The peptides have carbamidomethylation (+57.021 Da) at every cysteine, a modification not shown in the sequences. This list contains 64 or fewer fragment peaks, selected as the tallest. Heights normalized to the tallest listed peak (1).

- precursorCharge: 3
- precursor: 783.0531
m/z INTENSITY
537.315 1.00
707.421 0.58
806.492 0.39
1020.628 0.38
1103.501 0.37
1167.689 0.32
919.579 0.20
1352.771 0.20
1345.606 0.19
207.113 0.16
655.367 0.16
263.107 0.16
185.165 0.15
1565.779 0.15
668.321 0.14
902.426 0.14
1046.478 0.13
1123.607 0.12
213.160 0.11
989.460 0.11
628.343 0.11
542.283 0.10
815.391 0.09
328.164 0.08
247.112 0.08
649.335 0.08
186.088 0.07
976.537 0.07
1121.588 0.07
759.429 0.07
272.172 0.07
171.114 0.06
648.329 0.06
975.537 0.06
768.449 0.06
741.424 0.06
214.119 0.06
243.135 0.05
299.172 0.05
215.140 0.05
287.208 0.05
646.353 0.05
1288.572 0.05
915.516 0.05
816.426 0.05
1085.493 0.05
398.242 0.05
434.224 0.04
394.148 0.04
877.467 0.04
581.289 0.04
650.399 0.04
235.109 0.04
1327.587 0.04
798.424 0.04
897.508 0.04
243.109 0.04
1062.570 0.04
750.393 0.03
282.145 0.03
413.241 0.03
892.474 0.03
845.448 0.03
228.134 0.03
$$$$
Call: AYPTTLELIGGQGGSSFSFTGEK, near certain, 99%
Chemical formula: C105H159N25O36
Error: -0.2 ppm
Bond coverage: 11 of 22
Protein: Jacalin 4 (jac4, E9QIV8)
Position in protein: 2-24
Species: Danio rerio
Neutral mass: 2346.137 Da
Annotated peaks: 207.113 a2, 228.134 IGG internal, 235.109 b2, 243.109 GGQ internal, 282.145 y5-H2O++, 413.241 PTTL internal, 434.224 y4, 542.283 PTTLE internal, 581.289 y5, 655.367 PTTLEL internal, 668.321 y6, 815.391 y7, 902.426 y8, 989.460 y9, 1046.478 y10, 1085.493 y11-H2O, 1103.501 y11, 1288.572 y13, 1327.587 y14-H2O, 1345.606 y14

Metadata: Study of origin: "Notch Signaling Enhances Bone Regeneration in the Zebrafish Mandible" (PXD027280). Organism: Danio rerio. The sample: material: regenerating mandible tissue. The digestion used trypsin. Acquisition instrument: Q Exactive HF. These are deconvoluted peaks, so an ion of higher charge, the precursor included, can appear at its 1+ m/z.